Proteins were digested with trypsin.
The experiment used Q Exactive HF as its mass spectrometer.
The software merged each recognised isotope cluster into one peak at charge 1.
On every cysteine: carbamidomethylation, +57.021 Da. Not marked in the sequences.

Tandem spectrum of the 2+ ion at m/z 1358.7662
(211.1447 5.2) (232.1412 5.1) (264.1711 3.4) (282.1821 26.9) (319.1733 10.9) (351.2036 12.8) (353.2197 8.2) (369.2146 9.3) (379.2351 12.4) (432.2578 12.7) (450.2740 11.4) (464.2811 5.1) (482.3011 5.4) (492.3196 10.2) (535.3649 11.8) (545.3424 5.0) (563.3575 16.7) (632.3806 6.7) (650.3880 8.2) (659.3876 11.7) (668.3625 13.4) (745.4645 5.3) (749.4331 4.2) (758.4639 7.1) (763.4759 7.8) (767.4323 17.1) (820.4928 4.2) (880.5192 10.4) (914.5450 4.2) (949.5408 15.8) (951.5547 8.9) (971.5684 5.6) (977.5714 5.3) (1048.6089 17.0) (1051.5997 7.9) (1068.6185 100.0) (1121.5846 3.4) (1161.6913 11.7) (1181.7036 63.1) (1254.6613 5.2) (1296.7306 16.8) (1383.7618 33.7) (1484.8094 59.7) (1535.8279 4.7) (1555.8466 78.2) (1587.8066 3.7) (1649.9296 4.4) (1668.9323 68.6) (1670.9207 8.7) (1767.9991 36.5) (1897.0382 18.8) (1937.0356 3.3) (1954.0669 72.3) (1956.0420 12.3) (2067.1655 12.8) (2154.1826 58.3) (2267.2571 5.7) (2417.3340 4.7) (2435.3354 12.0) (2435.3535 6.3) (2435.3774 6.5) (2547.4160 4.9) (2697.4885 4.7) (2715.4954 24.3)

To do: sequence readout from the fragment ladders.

The precursor appears at m/z 1358.7662 with charge 2+; its neutral mass is 2715.518 Da.

y ions in order from the C-terminus, measured from water plus a proton (19.018):
y2 232.1412: +213.1234 = a gap that fits G + R, or N + V (order open)
y3 319.1733: +87.0321 = S
y4 432.2578: +113.0845 = L/I
y5 545.3424: +113.0846 = L/I
y6 659.3876: +114.0452 = N
y? 914.5450: +255.1574 = a gap that fits R + V (order open)
y? 971.5684: +57.0234 = G
y? 1068.6185: +97.0501 = P
y? 1181.7036: +113.0851 = L/I
y? 1296.7306: +115.0270 = D
y? 1383.7618: +87.0312 = S
y? 1484.8094: +101.0476 = T
y? 1555.8466: +71.0372 = A
y? 1668.9323: +113.0857 = L/I
y? 1767.9991: +99.0668 = V
y? 1897.0382: +129.0391 = E
y? 1954.0669: +57.0287 = G
y? 2067.1655: +113.0986 = L/I
y? 2154.1826: +87.0171 = S
y? 2267.2571: +113.0745 = L/I
y? 2435.3535: +168.0964 = a gap that fits A + P (order open)
The whole peptide (MH+) lies 281.17 above the last y ion, matching a gap, not read here

Stepping through the b ions from the N-terminus, beginning from a proton (1.007):
b? 282.1821: +281.1748 = a gap, not read here
b? 379.2351: +97.0530 = P
b? 450.2740: +71.0389 = A
b? 563.3575: +113.0835 = L/I
b? 650.3880: +87.0305 = S
b? 763.4759: +113.0879 = L/I
b? 820.4928: +57.0169 = G
b? 949.5408: +129.0480 = E
b? 1048.6089: +99.0681 = V
b? 1161.6913: +113.0824 = L/I
b? 1535.8279: +374.1366 = a gap, not read here

Reading, N- to C-terminus: {281.1748}PALSLGEVLATSDLPG{255.1574}NLLS{213.1234} (unresolved stretches are given as masses). L stands for leucine or isoleucine, which have the same mass.

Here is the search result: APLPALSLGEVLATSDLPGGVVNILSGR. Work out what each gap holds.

281.1748: APL, 281.174 by calculation
255.1574: GVV, 255.158 by calculation
213.1234: GR, 213.123 by calculation
Peptide mass: 2715.517 Da (calculated).

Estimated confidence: 0.99
Annotation:
y11: 1068.6185
y16: 1555.8466
y20: 1954.0669
y17: 1668.9323
y12: 1181.7036
y15: 1484.8094
y22: 2154.1826
y18: 1767.9991
y14: 1383.7618
b3: 282.1821
y19: 1897.0382
b11: 1048.6089
y13: 1296.7306
b6: 563.3575
b10: 949.5408
y21: 2067.1655
y4: 432.2578
b4: 379.2351
a6: 535.3649
b12: 1161.6913
y6: 659.3876
b5: 450.2740
y3: 319.1733
int(PLPAL): 492.3196
int(PALS): 369.2146
b7: 650.3880
y11-NH3: 1051.5997
b8: 763.4759
b7-H2O: 632.3806
y25: 2435.3535
y23: 2267.2571
y10: 971.5684
int(PALSL): 482.3011
b8-H2O: 745.4645
int(PL): 211.1447
y2: 232.1412
y5: 545.3424
y25-H2O: 2417.3340
b16: 1535.8279
b9: 820.4928
y9: 914.5450
b3-H2O: 264.1711
y20-NH3: 1937.0356